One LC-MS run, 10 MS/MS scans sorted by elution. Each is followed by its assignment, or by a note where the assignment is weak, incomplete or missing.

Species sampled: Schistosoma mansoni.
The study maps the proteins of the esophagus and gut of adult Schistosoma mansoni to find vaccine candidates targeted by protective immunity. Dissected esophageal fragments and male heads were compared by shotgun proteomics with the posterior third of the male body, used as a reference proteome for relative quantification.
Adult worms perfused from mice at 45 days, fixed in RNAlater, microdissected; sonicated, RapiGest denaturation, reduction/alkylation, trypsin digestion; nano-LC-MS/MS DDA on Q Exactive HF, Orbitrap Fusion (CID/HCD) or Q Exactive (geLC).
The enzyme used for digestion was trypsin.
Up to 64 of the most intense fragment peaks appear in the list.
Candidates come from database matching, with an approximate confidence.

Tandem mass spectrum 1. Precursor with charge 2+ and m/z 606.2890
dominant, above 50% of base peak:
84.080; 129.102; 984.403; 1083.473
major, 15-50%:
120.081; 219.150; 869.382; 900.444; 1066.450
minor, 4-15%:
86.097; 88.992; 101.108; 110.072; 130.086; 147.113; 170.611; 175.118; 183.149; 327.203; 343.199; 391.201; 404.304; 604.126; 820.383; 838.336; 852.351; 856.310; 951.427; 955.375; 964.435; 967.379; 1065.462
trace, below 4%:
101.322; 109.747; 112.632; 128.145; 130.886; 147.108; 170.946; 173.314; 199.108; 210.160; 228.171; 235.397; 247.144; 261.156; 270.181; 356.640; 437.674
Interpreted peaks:
- 147.113: y1 +K
- 261.156: y2 +N
- 869.382: y7
- 984.403: y8 +D
- 1083.473: y9 +V
- 228.171: b2 +KV
- 343.199: b3 +D
- 838.336: b7
- 951.427: b8 +L
- 1065.462: b9 +N
- 129.102: y1-H2O
- 130.086: y1-NH3
- 852.351: y7-NH3
- 967.379: y8-NH3
- 1066.450: y9-NH3
- 210.160: b2-H2O
- 101.108: a1
- 84.080: imm. K-NH3
- 86.097: imm. L/I
Peptide: KVDC(+57.02)SPELNK with a sodium ion in place of a proton (+21.982 Da); the site is not settled (high)

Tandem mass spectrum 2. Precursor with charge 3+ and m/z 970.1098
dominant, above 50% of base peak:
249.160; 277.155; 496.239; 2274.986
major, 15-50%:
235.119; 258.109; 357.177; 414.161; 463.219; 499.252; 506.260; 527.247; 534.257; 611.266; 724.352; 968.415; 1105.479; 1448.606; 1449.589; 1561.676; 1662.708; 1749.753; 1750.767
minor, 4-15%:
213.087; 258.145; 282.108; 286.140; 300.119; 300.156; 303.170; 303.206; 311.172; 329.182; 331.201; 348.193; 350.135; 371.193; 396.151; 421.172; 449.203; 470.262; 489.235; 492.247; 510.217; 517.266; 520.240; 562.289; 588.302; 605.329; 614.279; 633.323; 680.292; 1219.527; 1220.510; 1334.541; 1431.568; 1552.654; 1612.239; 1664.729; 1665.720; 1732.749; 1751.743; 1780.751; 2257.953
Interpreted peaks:
- 496.239: y4
- 611.266: y5 +D
- 724.352: y6 +I
- 968.415: y8 +ED
- 1105.479: y9 +H
- 1220.510: y10 +N(+0.98)
- 1334.541: y11 +N
- 1448.606: y12 +N
- 1561.676: y13 +I
- 1662.708: y14 +T
- 1749.753: y15 +S
- 277.155: b2 +YL
- 348.193: b3 +A
- 463.219: b4 +D
- 534.257: b5 +A
- 633.323: b6 +V
- 258.145: y2-H2O
- 1431.568: y12-NH3
- 249.160: a2
- 506.260: a5
- 605.329: a6
- 213.087: int. PD
- 258.109: int. ADA
- 282.108: int. PDS-H2O
- 286.140: int. DAV
- 300.119: int. PDS
- 300.156: int. LAD
- 311.172: int. TIN-H2O
- 329.182: int. TIN
- 350.135: int. GYE
- 357.177: int. ADAV
- 371.193: int. LADA
- 414.161: int. PDSN
- 449.203: int. IDGY
- 527.247: int. PDSNL
- 614.279: int. PDSNLS
- 1750.767: y15 isotope
Peptide: YLADAVPDSNLSTINNN(+0.98)HEDIDGYEK (low); else YLADAVPDSNLSTINN(+0.98)NHEDIDGYEK (low)

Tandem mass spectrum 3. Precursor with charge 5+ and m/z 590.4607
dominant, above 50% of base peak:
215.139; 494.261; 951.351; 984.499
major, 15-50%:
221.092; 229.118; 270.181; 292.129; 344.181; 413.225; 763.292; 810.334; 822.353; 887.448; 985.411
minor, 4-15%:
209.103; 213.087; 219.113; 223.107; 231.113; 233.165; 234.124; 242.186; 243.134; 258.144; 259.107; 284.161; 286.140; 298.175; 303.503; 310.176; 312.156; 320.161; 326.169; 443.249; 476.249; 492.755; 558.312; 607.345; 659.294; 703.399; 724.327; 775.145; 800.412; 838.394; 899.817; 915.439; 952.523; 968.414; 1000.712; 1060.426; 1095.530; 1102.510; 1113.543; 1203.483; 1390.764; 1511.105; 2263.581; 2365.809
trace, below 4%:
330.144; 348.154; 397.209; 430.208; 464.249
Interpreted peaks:
- 413.225: y3 +HTR
- 659.294: y5 +MD
- 330.144: y5(2+)
- 822.353: y6 +Y
- 985.411: y7 +Y
- 221.092: b2 +GY
- 292.129: b3 +A
Peptide: GYAFIEFENPRDAEDAHYYMDHTR as its M+1 isotope (high)
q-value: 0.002

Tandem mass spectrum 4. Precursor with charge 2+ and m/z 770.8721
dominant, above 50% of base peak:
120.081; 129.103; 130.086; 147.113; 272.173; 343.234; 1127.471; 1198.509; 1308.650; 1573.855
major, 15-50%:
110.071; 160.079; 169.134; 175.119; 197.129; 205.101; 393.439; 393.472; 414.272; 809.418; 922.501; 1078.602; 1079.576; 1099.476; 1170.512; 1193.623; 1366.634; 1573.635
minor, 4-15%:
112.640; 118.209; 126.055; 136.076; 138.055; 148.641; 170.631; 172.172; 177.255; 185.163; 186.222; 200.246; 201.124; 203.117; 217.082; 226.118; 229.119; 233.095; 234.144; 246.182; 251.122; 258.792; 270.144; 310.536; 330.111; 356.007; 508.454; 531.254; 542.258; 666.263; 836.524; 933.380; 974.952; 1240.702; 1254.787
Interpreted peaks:
- 147.113: y1 +K
- 246.182: y2 +V
- 343.234: y3 +P
- 414.272: y4 +A
- 809.418: y7 +MLE(+21.98)
- 922.501: y8 +L
- 1078.602: y10 +GV
- 1193.623: y11 +D
- 1308.650: y12 +D
- 233.095: b2 +MT
- 1127.471: b10
- 1198.509: b11 +A
- 129.103: y1-H2O
- 130.086: y1-NH3
- 330.111: b3-H2O
- 205.101: a2
- 1099.476: a10
- 1170.512: a11
- 169.134: int. PV-CO
- 197.129: int. PV
- 217.082: int. TD
Peptide: MTDDGVLMLEAPVK with a sodium ion in place of a proton (+21.982 Da) (unlocalised) (high)

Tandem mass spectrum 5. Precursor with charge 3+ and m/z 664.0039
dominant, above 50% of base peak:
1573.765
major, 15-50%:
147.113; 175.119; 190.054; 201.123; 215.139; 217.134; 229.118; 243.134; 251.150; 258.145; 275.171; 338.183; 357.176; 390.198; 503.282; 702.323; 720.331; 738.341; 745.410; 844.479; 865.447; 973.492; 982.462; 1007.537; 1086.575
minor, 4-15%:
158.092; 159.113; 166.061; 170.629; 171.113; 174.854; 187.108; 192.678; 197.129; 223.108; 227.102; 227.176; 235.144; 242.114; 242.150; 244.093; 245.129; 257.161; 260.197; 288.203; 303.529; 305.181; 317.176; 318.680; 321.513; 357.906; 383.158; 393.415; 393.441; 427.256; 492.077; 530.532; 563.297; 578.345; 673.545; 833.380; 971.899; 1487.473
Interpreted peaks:
- 147.113: y1 +K
- 275.171: y2 +Q
- 390.198: y3 +D
- 503.282: y4 +L
- 745.410: y6 +EL
- 844.479: y7 +V
- 1007.537: y8 +Y
- 251.150: b2 +IH
- 338.183: b3 +S
- 738.341: b7
- 982.462: b9 +PF
- 257.161: y2-H2O
- 258.145: y2-NH3
- 720.331: b7-H2O
- 357.176: int. LDQ
Peptide: IHSPESSPFYVELLDQK as its M+1 isotope (very high)
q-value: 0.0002

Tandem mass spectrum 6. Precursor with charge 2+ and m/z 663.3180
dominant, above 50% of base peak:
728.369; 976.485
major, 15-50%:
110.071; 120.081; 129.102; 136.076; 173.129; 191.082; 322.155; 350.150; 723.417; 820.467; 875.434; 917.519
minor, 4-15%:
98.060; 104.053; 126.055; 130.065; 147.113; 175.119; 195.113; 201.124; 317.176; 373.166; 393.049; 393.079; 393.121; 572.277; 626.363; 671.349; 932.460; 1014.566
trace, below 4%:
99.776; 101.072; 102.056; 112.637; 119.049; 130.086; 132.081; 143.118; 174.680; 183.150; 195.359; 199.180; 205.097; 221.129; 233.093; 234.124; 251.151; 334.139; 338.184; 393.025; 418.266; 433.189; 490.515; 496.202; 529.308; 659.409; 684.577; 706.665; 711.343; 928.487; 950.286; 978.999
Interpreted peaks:
- 175.119: y1 +R
- 572.277: y6
- 671.349: y7 +V
- 728.369: y8 +G
- 875.434: y9 +F
- 976.485: y10 +T
- 350.150: b2 +YW
- 711.343: y8-NH3
- 433.189: b3-H2O
- 322.155: a2
- 205.097: int. FG
- 120.081: imm. F
- 136.076: imm. Y
Peptide: YWTFGVN(-17.03)GVSGR (moderate)

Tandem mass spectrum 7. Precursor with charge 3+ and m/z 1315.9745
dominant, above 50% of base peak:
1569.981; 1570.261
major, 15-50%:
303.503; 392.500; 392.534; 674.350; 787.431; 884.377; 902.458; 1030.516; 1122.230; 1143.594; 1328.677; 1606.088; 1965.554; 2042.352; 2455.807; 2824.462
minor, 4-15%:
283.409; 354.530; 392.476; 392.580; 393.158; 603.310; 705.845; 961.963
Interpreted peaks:
- 603.310: y5
- 674.350: y6 +A
- 787.431: y7 +L
- 902.458: y8 +D
- 1030.516: y9 +Q
- 1143.594: y10 +L
- 1328.677: y12 +NA
Peptide: SIAEANATAVDIDHSTLSSSSSTSGVQNALQDLAGEIER as its M+1 isotope (low)

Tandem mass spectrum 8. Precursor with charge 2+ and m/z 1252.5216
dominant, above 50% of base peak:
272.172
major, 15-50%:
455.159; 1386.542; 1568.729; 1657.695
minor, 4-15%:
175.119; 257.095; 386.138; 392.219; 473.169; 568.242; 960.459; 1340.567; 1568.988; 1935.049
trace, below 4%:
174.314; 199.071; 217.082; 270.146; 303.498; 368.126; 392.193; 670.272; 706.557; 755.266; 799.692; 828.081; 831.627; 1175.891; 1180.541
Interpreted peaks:
- 175.119: y1 +R
- 272.172: y2 +P
- 960.459: y9
- 1180.541: y11 +GY
- 1340.567: y12 +C(+57.02)
- 1657.695: y15 +PGY
- 257.095: b2 +C(+39.99)L
- 386.138: b3 +E
- 473.169: b4 +S
- 368.126: b3-H2O
- 455.159: b4-H2O
- 568.242: b5-H2O
- 199.071: int. ES-H2O
- 217.082: int. ES
Peptide: C(+39.99)LESIC(+57.02)TPGYC(+57.02)GYGGVC(+57.02)TVDPR (low)

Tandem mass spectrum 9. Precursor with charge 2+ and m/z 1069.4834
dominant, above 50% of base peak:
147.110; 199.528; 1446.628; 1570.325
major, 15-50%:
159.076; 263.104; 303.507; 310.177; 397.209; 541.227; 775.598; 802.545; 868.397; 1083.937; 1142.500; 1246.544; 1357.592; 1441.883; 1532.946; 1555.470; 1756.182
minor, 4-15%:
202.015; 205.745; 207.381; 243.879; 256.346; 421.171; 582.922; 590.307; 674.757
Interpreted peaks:
- 147.110: y1 +K
- 310.177: y2 +Y
- 397.209: y3 +S
- 868.397: y7
- 1246.544: y10 +LD(+21.98)Q
- 1446.628: y12 +AE
- 159.076: b2 +SA
- 421.171: b4 +FD
- 1142.500: b11
- 1357.592: y11-H2O
- 263.104: int. FD
Peptide: SAFDSAIAELDQLQDDSYK, carrying a sodium ion in place of a proton (+21.982 Da) at an undetermined site (high)

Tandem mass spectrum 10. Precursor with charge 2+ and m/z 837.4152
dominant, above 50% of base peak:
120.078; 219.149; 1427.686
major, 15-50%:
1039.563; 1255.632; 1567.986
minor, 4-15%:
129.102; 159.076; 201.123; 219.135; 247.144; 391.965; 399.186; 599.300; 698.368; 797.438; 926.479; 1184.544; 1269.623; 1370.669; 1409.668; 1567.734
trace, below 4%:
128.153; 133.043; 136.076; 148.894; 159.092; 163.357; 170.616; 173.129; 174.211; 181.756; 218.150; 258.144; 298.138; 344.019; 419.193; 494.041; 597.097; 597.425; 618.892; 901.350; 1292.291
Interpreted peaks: none made
Peptide: unassigned